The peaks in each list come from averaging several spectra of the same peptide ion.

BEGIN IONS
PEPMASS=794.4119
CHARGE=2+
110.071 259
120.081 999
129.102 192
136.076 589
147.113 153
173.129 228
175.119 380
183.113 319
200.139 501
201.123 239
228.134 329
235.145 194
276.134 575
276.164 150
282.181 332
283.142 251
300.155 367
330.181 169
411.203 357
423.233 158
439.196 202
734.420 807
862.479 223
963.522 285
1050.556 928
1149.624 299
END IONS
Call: AGFYVSTQPTLFTR
ID confidence: confident
Formula: C74H110N18O21 | Intensity explained: 63% | From protein: Probable diguanylate cyclase DgcQ (dgcQ, P76330) | Location: 180-193 | Stretches of unproven order: A1-F3, P9-L11
Annotation: imm. F (120.081), imm. Y (136.076), y1 (175.119), b3 (276.134), y2 (276.164), a4 (411.203), y3 (423.233), b4 (439.196), y6 (734.420), y7 (862.479), y8 (963.522), y9 (1050.556), y10 (1149.624)

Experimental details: Source species: Escherichia coli. MS/MS fragmentation: HCD.